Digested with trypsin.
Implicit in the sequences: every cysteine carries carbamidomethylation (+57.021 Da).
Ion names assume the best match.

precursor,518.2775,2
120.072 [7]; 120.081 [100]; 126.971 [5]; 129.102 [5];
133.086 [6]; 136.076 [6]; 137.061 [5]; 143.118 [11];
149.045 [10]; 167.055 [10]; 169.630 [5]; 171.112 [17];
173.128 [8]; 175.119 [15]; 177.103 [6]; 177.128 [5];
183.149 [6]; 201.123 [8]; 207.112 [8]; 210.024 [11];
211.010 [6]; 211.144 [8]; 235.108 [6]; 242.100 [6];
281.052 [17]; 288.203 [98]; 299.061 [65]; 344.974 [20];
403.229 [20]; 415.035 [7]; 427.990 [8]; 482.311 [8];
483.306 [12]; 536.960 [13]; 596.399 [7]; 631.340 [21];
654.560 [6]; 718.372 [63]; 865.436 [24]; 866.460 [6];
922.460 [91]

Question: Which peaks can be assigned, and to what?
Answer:
  175.12 y1
  288.20 y2
  403.23 y3
  631.34 y5
  718.37 y6
  865.44 y7
  922.46 y8
  171.11 b2
  143.12 a2
  173.13 int SI-CO
  201.12 int SI
  207.11 int FS-CO
  235.11 int FS
  120.08 imm(F)

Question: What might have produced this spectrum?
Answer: IGFSIDDLR (prob. 99%)